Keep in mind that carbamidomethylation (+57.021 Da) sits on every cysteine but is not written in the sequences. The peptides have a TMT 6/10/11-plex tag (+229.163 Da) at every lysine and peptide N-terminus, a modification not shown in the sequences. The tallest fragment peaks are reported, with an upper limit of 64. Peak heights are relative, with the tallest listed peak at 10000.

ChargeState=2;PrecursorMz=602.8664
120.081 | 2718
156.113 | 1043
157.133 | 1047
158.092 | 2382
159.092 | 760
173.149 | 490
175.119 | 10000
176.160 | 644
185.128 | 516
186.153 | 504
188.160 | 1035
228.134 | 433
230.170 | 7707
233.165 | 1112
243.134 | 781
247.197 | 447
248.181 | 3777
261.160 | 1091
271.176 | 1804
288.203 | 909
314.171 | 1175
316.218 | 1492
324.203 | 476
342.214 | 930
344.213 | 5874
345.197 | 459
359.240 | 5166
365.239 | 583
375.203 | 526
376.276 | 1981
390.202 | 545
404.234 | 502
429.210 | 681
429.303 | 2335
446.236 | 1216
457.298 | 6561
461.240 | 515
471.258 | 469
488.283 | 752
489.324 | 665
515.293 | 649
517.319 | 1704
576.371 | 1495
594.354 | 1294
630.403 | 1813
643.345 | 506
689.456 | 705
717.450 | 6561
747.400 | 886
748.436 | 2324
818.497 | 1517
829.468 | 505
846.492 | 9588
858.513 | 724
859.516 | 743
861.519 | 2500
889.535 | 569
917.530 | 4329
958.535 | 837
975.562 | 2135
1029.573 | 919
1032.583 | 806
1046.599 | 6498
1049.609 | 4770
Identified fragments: imm. F at 120.08, int AL-CO at 157.13, y1-NH3 at 158.09, y1 at 175.12, int AL at 185.13, tag ion at 230.17, int LF-CO at 233.17, int LE at 243.13, int LF at 261.16, y2-NH3 at 271.18, y2 at 288.20, int LEA at 314.17, a1 at 316.22, y3-NH3 at 342.21, b1 at 344.21, y3 at 359.24, int FLE at 390.20, a2 at 429.30, b2 at 457.30, int FLEA at 461.24, y4-NH3 at 471.26, y4 at 488.28, a3 at 576.37, p-NH3 2+ at 594.35, a4 at 689.46, b4 at 717.45, y6 at 748.44, a5 at 818.50, b5-NH3 at 829.47, b5 at 846.49, y7 at 861.52, a6 at 889.54, b6 at 917.53
Candidates, best first:
- NLFLEALR (high)
Calculated monoisotopic mass: 1203.7178 Da
Share of listed intensity explained: 69%
Bonds covered: 6 of 7
From protein: Apoptosis-associated speck-like protein containing a CARD (Pycard, Q8CHK8)
Position in protein: 173-180
Order not fixed by the main ion series: F3-L4

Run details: Organism(s): Rattus norvegicus. The sample: material: whole brain. The peptides result from digestion with trypsin. These are HCD spectra acquired on Orbitrap Fusion.